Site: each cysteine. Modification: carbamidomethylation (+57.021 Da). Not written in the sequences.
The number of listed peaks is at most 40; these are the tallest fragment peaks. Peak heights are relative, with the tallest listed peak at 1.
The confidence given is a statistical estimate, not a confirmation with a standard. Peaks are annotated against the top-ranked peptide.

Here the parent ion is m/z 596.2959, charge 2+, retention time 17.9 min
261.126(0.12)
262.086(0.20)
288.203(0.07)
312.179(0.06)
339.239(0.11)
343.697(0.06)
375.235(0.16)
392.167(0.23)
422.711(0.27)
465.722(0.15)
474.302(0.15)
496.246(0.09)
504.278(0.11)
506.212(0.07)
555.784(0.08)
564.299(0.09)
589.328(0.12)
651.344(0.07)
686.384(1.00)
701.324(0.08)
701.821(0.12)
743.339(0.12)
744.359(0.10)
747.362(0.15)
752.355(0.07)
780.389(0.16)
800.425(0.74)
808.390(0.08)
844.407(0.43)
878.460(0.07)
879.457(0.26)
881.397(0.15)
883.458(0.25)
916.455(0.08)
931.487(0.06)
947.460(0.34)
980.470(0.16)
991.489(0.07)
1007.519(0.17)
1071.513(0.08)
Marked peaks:
375.235 → y3 +TVR
474.302 → y4 +V
589.328 → y5 +D
686.384 → y6 +P
343.697 → y6++
800.425 → y7 +N
947.460 → y8 +M(+15.99)
392.167 → b3 +MLM(+15.99)
506.212 → b4 +N
883.458 → y8-CH4SO
465.722 → y8-NH3++
564.299 → precursor-CH4SO++
261.126 → internal LM(+15.99)
262.086 → internal M(+15.99)N
Peptide call: MLM(+15.99)NPDVTVR [0.75] or M(+15.99)LMNPDVTVR [0.25]
Measured neutral mass: 1190.577 Da

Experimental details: Sample: Myxococcus xanthus. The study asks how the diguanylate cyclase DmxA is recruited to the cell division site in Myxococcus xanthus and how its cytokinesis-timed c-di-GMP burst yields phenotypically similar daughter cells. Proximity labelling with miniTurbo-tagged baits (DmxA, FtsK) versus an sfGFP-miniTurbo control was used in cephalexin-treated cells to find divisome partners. Recorded for this sample: material: cells; treatment: biotin 100 µM and cephalexin 35 µg/ml; time: 4 h; medium: 1% CTT liquid medium; extract: streptavidin enrichment of biotinylated proteins, on-bead tryptic digest. Enzyme: trypsin. The measurements used Orbitrap Exploris 480 as the mass spectrometer and HCD for fragmentation.